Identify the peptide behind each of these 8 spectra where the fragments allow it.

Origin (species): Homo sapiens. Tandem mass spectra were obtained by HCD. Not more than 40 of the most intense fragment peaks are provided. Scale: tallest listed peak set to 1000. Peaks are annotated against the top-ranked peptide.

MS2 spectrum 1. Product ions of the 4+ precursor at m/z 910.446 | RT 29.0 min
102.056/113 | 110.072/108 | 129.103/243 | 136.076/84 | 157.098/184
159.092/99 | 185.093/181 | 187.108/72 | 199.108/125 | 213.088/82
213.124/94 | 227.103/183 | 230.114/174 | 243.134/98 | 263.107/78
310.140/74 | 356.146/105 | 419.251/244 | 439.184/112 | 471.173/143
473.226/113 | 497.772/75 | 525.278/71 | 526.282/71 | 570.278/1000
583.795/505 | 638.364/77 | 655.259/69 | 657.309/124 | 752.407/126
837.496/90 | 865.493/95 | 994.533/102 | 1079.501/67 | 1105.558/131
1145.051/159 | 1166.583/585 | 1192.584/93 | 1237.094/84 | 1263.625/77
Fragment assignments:
m/z 473.226: y4
m/z 570.278: y5
m/z 657.309: y6
m/z 1105.558: y10
m/z 1192.584: y11
m/z 1145.051: y21²⁺
m/z 1237.094: y23²⁺
m/z 525.278: b4
m/z 638.364: b5
m/z 752.407: b7
m/z 865.493: b8
m/z 994.533: b9
m/z 497.772: b9²⁺
m/z 526.282: b10²⁺
m/z 1166.583: b11
m/z 583.795: b11²⁺
m/z 1263.625: b12
m/z 243.134: y2-H2O
m/z 837.496: a8
m/z 157.098: internal-PS-CO
m/z 185.093: internal-PS
m/z 199.108: internal-PE-CO
m/z 213.088: internal-DP
m/z 227.103: internal-PE
m/z 310.140: internal-PPD
m/z 356.146: internal-PEE
m/z 439.184: internal-PPDE
m/z 471.173: internal-PEED
m/z 655.259: internal-PSPEED
m/z 102.056: immonium E
m/z 110.072: immonium H
Peptide: (-17.03)-QRKELGGLEGDPSPEEDEGIQKASPLTHSPPDEL
Match probability: 90%
Protein: Protein canopy homolog 3 (CNPY3, Q9BT09)
Residues: 245-278

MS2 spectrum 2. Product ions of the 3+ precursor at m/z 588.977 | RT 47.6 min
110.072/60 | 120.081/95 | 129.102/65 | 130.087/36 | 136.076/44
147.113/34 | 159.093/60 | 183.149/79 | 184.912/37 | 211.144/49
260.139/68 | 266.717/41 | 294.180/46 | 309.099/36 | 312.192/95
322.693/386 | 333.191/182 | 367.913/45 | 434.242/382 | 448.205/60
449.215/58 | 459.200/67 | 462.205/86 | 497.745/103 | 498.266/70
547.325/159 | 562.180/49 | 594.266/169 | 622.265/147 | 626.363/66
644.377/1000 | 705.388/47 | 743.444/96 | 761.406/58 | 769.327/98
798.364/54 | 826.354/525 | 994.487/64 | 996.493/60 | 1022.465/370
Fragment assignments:
m/z 147.113: y1
m/z 333.191: y2
m/z 434.242: y3
m/z 547.325: y4
m/z 644.377: y5
m/z 322.693: y5²⁺
m/z 743.444: y6
m/z 459.200: b4
m/z 622.265: b5
m/z 769.327: b6
m/z 826.354: b7
m/z 462.205: b8²⁺
m/z 1022.465: b9
m/z 129.102: y1-H2O
m/z 130.087: y1-NH3
m/z 626.363: y5-H2O
m/z 594.266: a5
m/z 798.364: a7
m/z 183.149: internal-PL-CO
m/z 211.144: internal-PL
m/z 294.180: internal-PLT-H2O
m/z 312.192: internal-PLT
m/z 110.072: immonium H
m/z 120.081: immonium F
m/z 136.076: immonium Y
m/z 159.093: immonium W
Peptide: SSFHYFGPVVPLTWK
Match probability: 99%
Protein: Galactosylceramide sulfotransferase (GAL3ST1, Q99999)
Residues: 172-186

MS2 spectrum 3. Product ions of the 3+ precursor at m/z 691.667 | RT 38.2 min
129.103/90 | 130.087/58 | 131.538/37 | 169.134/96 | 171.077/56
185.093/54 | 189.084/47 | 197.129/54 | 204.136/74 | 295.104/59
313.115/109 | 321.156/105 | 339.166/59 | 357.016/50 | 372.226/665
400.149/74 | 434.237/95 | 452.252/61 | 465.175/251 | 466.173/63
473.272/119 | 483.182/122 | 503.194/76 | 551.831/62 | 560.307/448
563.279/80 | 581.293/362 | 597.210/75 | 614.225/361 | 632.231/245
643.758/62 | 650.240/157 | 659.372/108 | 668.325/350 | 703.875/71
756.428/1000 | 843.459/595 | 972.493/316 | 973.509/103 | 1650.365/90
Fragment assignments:
m/z 204.136: y2
m/z 372.226: y4
m/z 473.272: y5
m/z 560.307: y6
m/z 659.372: y7
m/z 756.428: y8
m/z 843.459: y9
m/z 972.493: y10
m/z 650.240: b6
m/z 129.103: y1-H2O
m/z 130.087: y1-NH3
m/z 703.875: y15-NH3²⁺
m/z 313.115: b3-H2O
m/z 400.149: b4-H2O
m/z 632.231: b6-H2O
m/z 189.084: a2
m/z 169.134: internal-PV-CO
m/z 185.093: internal-PS
m/z 197.129: internal-PV
m/z 339.166: internal-PGPS
m/z 452.252: internal-PGPSL
m/z 581.293: internal-PGPSLE
Peptide: ESNSTMPGPSLESPVSTPAGK
Match probability: 90%
Protein: Deaminated glutathione amidase (NIT1, Q86X76)
Residues: 177-197

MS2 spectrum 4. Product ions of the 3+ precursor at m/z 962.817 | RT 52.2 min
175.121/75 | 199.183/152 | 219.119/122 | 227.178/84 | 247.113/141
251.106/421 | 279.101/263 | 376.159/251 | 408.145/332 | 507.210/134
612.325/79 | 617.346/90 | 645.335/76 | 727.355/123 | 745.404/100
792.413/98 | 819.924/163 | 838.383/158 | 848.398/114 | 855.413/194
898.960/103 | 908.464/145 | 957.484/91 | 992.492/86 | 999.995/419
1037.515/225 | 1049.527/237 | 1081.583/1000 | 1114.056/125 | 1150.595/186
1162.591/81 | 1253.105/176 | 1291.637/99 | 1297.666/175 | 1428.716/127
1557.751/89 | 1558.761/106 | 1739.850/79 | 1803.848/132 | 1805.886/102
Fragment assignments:
m/z 175.121: y1
m/z 617.346: y5
m/z 745.404: y6
m/z 908.464: y7
m/z 1037.515: y8
m/z 1150.595: y9
m/z 1297.666: y10
m/z 1428.716: y11
m/z 1557.751: y12
m/z 1558.761: y12 iso1
Peptide: SVKLKEEERMVEMFLEYQNQISR
Match probability: 90%
Protein: Kinetochore protein Spc25 (SPC25, Q9HBM1)
Residues: 48-70

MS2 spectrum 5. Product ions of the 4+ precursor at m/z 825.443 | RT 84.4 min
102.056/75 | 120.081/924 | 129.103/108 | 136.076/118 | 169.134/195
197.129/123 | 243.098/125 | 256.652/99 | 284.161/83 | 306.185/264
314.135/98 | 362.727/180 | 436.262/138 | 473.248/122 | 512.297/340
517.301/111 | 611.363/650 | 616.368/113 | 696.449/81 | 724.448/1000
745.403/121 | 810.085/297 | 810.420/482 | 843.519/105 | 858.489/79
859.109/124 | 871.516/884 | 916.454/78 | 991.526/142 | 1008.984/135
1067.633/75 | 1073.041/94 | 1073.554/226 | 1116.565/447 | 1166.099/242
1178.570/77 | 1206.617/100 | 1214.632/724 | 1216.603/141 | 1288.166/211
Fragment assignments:
m/z 858.489: y8
m/z 991.526: y17²⁺
m/z 1073.041: y18²⁺
m/z 1116.565: y19²⁺
m/z 1166.099: y20²⁺
m/z 1214.632: y21²⁺
m/z 810.085: y21³⁺
m/z 1288.166: y22²⁺
m/z 859.109: y22³⁺
m/z 512.297: b4
m/z 256.652: b4²⁺
m/z 611.363: b5
m/z 306.185: b5²⁺
m/z 724.448: b6
m/z 362.727: b6²⁺
m/z 871.516: b7
m/z 436.262: b7²⁺
m/z 1067.633: b9
m/z 696.449: a6
m/z 843.519: a7
m/z 169.134: internal-PV-CO
m/z 197.129: internal-PV
m/z 284.161: internal-PVS
m/z 102.056: immonium E
m/z 120.081: immonium F
m/z 136.076: immonium Y
m/z 810.420: y21³⁺ iso1
Peptide: RLNQVIFPVSYN(+0.98)DKFYKDVLEVGELAKL
Match probability: 90%
Protein: N-alpha-acetyltransferase 50 (NAA50, Q9GZZ1)
Residues: 21-48

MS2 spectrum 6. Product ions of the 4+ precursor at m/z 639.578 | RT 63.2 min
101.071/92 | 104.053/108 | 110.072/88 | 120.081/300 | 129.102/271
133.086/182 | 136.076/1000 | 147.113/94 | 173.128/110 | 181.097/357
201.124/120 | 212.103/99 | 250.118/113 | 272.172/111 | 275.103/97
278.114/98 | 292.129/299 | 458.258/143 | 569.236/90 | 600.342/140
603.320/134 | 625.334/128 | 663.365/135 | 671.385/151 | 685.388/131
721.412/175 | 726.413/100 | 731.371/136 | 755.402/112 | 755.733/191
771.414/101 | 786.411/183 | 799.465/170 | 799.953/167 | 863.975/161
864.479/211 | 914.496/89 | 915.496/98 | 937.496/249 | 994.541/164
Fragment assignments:
m/z 721.412: y13²⁺
m/z 799.465: y15²⁺
m/z 863.975: y16²⁺
m/z 937.496: y17²⁺
m/z 625.334: y17³⁺
m/z 755.402: y20³⁺
m/z 292.129: b2
m/z 569.236: b4
m/z 275.103: b2-NH3
m/z 101.071: immonium Q
m/z 104.053: immonium M
m/z 136.076: immonium Y
m/z 755.733: y20³⁺ iso1
m/z 864.479: y16²⁺ iso1
Peptide: YQNYIM(+15.99)EGVKATIKDASLQPRN
Match probability: 90%
Protein: E3 ubiquitin-protein ligase RNF114 (RNF114, Q9Y508)
Residues: 113-134

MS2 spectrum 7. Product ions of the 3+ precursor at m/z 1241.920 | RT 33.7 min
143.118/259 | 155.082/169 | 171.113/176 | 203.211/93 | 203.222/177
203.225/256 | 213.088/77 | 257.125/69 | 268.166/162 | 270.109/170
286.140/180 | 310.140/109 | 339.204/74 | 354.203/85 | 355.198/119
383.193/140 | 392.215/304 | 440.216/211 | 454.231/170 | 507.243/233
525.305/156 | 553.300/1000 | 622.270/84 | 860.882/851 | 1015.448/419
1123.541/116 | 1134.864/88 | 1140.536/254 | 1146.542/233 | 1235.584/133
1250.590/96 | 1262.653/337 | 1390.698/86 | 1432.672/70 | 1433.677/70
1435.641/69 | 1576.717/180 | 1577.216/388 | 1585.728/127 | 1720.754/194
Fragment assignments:
m/z 392.215: y4
m/z 507.243: y5
m/z 622.270: y6
m/z 1250.590: y11
m/z 1720.754: y15
m/z 860.882: y15²⁺
m/z 1015.448: y18²⁺
m/z 1235.584: parent-H2O³⁺
m/z 268.166: internal-PGL
m/z 270.109: internal-DPG
m/z 286.140: internal-AVD
m/z 310.140: internal-PPD
m/z 355.198: internal-GLPS
m/z 383.193: internal-AVDP
Peptide: C(+57.02)PSKAVDPGLPSVKQEPPDPEEDKEENKDDSASK via the M+1 peak
Match probability: 55%

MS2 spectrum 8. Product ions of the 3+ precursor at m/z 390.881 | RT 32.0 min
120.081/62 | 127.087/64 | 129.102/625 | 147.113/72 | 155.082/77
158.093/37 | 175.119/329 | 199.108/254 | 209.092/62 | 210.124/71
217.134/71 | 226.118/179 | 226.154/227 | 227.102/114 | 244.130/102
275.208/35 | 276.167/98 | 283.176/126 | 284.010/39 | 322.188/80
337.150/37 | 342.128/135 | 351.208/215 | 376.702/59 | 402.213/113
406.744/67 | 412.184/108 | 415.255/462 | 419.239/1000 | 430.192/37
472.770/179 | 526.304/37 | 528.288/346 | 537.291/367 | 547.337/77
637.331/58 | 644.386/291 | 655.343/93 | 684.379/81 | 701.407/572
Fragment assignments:
m/z 175.119: y1
m/z 322.188: y2
m/z 419.239: y3
m/z 210.124: y3²⁺
m/z 547.337: y4
m/z 644.386: y5
m/z 701.407: y6
m/z 351.208: y6²⁺
m/z 415.255: y7²⁺
m/z 472.770: y8²⁺
m/z 537.291: y9²⁺
m/z 227.102: b2
m/z 342.128: b3
m/z 376.702: b7²⁺
m/z 158.093: y1-NH3
m/z 402.213: y3-NH3
m/z 684.379: y6-NH3
m/z 406.744: y7-NH3²⁺
m/z 528.288: y9-H2O²⁺
m/z 209.092: b2-H2O
m/z 199.108: a2
m/z 127.087: internal-GP-CO
m/z 155.082: internal-GP
m/z 226.154: internal-PK
m/z 244.130: internal-DK
m/z 283.176: internal-KGP
m/z 430.192: internal-EDKG
m/z 120.081: immonium F
Peptide: PEDKGPKPFR
Match probability: 99%